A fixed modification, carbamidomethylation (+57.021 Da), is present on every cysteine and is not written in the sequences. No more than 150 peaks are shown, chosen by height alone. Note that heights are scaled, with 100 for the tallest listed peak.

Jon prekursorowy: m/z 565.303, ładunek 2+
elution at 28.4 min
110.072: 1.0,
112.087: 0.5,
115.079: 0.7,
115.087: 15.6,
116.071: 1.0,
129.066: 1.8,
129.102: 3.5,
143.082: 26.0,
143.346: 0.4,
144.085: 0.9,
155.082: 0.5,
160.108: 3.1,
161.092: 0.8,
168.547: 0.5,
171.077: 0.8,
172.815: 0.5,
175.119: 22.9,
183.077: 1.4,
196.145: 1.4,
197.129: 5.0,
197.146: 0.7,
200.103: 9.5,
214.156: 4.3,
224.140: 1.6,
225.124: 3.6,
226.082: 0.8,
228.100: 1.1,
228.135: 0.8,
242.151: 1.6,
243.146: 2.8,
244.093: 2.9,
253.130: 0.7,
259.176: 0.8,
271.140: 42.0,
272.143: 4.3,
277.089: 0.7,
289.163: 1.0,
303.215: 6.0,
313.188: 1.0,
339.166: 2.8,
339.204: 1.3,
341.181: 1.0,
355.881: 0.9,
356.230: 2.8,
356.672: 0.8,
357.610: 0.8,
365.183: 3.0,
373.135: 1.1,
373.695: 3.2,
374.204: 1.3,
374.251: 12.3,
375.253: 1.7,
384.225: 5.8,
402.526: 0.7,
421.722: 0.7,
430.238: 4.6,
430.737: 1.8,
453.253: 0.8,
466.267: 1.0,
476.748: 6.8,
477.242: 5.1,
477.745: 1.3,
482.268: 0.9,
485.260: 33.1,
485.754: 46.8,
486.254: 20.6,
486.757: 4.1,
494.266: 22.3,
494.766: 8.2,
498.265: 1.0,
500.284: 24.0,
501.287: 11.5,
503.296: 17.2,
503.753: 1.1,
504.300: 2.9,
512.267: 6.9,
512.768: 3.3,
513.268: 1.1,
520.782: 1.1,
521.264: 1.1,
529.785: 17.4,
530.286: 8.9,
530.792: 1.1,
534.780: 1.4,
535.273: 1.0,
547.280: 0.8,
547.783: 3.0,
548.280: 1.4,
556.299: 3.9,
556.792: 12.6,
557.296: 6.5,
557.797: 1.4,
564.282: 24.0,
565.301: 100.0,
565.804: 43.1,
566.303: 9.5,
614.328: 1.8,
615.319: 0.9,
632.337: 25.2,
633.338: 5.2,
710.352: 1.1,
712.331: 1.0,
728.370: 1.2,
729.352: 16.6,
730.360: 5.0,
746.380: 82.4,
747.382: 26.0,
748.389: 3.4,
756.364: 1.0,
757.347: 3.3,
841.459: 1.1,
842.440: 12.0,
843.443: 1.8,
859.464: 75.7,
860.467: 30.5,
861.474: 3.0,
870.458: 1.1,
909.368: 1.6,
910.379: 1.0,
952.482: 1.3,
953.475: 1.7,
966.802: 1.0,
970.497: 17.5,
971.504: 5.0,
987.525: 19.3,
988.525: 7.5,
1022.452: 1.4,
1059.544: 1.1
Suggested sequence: AAQLNEEAKR, 99%
Modified residues: none
Monoisotopic mass: 1128.5887 Da
Share of listed intensity explained: 85%
Bonds covered: 9 of 9
Species: Homo sapiens
Matched peaks: 175.119 is y1 +R, 303.215 is y2 +K, 374.251 is y3 +A, 503.296 is y4 +E, 632.337 is y5 +E, 746.380 is y6 +N, 373.695 is y6^2, 859.464 is y7 +L, 430.238 is y7^2, 987.525 is y8 +Q, 494.266 is y8^2, 529.785 is y9^2 +A, 143.082 is b2 +AA, 271.140 is b3 +Q, 384.225 is b4 +L, 498.265 is b5 +N, 614.328 is y5-H2O, 728.370 is y6-H2O, 729.352 is y6-NH3, 365.183 is y6-NH3^2, 841.459 is y7-H2O, 842.440 is y7-NH3, 421.722 is y7-NH3^2, 970.497 is y8-NH3, 485.260 is y8-H2O^2, 485.754 is y8-NH3^2, 520.782 is y9-H2O^2, 253.130 is b3-H2O, 115.087 is a2, 243.146 is a3, 356.230 is a4, 556.299 is precursor-H2O^2, 556.792 is precursor-NH3^2, 565.301 is precursor^2, 200.103 is int. AQ, 214.156 is int. QL-CO, 226.082 is int. NE-H2O, 228.135 is int. LN, 242.151 is int. QL, 244.093 is int. NE, 313.188 is int. AQL, 373.135 is int. NEE, 112.087 is imm. R-NH3, 144.085 is b2 isotope, 272.143 is b3 isotope, 375.253 is y3 isotope, 430.737 is y7^2 isotope, 486.254 is y8-NH3^2 isotope, 486.757 is y8-NH3^2 2nd isotope, 494.766 is y8^2 isotope, 504.300 is y4 isotope, 530.286 is y9^2 isotope, 530.792 is y9^2 2nd isotope, 557.296 is precursor-NH3^2 isotope, 557.797 is precursor-NH3^2 2nd isotope, 565.804 is precursor^2 isotope, 566.303 is precursor^2 2nd isotope, 633.338 is y5 isotope, 730.360 is y6-NH3 isotope, 747.382 is y6 isotope, 748.389 is y6 2nd isotope, 843.443 is y7-NH3 isotope, 860.467 is y7 isotope, 861.474 is y7 2nd isotope, 971.504 is y8-NH3 isotope, 988.525 is y8 isotope

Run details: Sample source (organism): Homo sapiens. Fragmentation used: HCD.